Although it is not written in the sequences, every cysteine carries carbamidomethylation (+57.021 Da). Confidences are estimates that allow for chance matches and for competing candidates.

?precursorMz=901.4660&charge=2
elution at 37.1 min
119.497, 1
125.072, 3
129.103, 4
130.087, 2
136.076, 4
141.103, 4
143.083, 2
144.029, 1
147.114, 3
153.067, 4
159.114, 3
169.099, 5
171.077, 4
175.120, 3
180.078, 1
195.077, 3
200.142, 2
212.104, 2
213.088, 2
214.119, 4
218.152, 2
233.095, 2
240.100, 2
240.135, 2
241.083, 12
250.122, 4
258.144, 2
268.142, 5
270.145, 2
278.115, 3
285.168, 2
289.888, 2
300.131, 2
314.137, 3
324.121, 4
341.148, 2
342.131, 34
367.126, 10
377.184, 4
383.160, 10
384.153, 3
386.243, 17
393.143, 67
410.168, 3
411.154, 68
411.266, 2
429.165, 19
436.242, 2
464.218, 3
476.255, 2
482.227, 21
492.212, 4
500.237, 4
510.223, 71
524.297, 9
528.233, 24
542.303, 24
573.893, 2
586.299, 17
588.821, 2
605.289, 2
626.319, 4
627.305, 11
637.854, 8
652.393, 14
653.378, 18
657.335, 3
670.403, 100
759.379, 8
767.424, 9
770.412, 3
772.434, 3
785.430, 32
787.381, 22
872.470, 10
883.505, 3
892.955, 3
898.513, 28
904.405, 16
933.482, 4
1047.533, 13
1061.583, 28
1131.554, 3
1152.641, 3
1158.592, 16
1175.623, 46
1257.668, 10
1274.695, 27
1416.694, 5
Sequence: [-17.0265]-QETSVVNYIDQRPAAK [99%]
Mods: cyclisation to pyroglutamate on the N-terminus
Calculated monoisotopic mass: 1800.9006 Da
Bond coverage: 12 of 15
From protein: Proton-activated chloride channel (PACC1, Q9H813)
Location: 260-275
Precursor neutral mass: 1800.917 Da
Residues the ladder does not order: Q1-E2, Q11-R12, P13-A14
Identified fragments: 670.403 = y6+, 510.223 = b5-H2O+, 411.154 = b4-H2O+, 1175.623 = y10+, 342.131 = b3+, 785.430 = y7+, 898.513 = y8+, 1061.583 = y9+, 1274.695 = y11+, 528.233 = b5+, 429.165 = b4+, 653.378 = y6-NH3+, 386.243 = y4+, 904.405 = b8+, 1158.592 = y10-NH3+, 241.083 = b2+, 627.305 = b6+, 1257.668 = y11-NH3+, 767.424 = y7-H2O+, 637.854 = y11++, 169.099 = int(PA), 1416.694 = b12+, 250.122 = int(NY-CO), 324.121 = b3-H2O+, 136.076 = immonium Y, 129.103 = y1-H2O+, 214.119 = int(VN), 377.184 = int(VNY), 141.103 = int(PA-CO), 500.237 = a5+, 147.114 = y1+, 892.955 = p-NH3++, 314.137 = a3+, 278.115 = int(NY), 285.168 = int(QR), 218.152 = y2+, 213.088 = a2+, 240.135 = int(PAA), 476.255 = int(VVNY), 200.142 = y2-H2O+, 130.087 = y1-NH3+, 143.083 = int(AA)

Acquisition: Derived from Homo sapiens. Cleaved with trypsin. Which fragmentation method? HCD.